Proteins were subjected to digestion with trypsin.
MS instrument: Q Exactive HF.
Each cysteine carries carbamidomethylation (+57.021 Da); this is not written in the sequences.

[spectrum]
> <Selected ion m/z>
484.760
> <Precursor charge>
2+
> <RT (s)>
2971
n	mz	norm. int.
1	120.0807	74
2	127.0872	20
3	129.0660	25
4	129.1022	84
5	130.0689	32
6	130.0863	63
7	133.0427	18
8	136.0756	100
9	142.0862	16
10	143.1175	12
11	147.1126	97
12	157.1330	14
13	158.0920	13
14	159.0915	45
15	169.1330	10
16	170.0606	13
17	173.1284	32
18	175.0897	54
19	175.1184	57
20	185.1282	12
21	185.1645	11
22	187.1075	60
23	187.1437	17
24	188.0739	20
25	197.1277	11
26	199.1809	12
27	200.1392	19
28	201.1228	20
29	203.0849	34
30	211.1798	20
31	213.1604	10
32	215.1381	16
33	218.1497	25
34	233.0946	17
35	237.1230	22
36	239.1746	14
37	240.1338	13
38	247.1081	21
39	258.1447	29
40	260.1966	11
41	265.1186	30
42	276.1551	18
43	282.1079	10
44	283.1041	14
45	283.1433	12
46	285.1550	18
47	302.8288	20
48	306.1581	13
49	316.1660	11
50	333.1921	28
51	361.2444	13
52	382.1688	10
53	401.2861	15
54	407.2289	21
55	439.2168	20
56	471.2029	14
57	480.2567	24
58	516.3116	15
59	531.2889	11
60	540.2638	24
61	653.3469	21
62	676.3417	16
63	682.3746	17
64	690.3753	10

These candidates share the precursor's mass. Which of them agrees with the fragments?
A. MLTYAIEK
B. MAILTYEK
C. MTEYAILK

Selected: B, MAILTYEK. Per candidate, the matched b and y ions number 2 for A, 7 for B and 3 for C.

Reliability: confident
Peak annotations: 129.1022 [y1-H2O], 130.0863 [y1-NH3], 136.0756 [immonium Y], 147.1126 [y1], 175.0897 [a2], 203.0849 [b2], 258.1447 [y2-H2O], 276.1551 [y2], 316.1660 [b3], 439.2168 [y3], 540.2638 [y4], 653.3469 [y5]